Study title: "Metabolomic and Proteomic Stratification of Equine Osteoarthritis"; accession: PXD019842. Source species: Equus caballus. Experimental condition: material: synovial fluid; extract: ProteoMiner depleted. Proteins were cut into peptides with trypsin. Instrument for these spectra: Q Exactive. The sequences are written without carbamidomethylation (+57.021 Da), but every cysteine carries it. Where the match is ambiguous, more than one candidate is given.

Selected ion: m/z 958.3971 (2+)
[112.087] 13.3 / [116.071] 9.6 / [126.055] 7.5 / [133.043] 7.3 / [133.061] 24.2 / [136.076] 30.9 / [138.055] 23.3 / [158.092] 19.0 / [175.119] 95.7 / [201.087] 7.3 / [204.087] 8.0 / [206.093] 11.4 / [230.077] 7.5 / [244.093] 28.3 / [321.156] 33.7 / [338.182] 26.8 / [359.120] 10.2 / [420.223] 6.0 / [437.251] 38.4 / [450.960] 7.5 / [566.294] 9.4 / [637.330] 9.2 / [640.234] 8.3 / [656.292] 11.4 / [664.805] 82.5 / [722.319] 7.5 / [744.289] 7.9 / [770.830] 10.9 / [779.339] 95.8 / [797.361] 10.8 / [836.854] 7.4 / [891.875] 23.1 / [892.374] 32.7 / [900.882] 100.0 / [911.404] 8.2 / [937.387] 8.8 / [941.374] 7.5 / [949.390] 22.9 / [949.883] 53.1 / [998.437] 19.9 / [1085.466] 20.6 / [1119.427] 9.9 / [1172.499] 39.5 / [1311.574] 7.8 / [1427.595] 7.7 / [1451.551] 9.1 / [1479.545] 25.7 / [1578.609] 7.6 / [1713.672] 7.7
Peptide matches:
1) DQDNDRSSSNCAEVYR - very high, 99%
Modifications: only the fixed ones | Elemental formula: C73H114N26O33S | Matched intensity: 89% | Bond coverage: 15 of 15 | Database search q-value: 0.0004 | Taxon: Equus caballus
Fragment ions: 175.12 is y1, 338.18 is y2, 437.25 is y3, 566.29 is y4, 637.33 is y5, 797.36 is y6, 911.40 is y7, 998.44 is y8, 1085.47 is y9, 1172.50 is y10, 664.81 is y11++, 722.32 is y12++, 779.34 is y13++, 836.85 is y14++, 900.88 is y15++, 244.09 is b2, 359.12 is b3, 744.29 is b6, 1119.43 is b10, 640.23 is b11++, 1479.55 is b13, 1578.61 is b14, 158.09 is y1-NH3, 321.16 is y2-NH3, 420.22 is y3-NH3, 1311.57 is y11-NH3, 656.29 is y11-NH3++, 770.83 is y13-NH3++, 891.88 is y15-H2O++, 892.37 is y15-NH3++, 1451.55 is a13, 949.39 is precursor-H2O++, 949.88 is precursor-NH3++, 201.09 is int AE, 230.08 is int DN, 112.09 is imm. R-NH3, 133.04 is imm. C(cam), 136.08 is imm. Y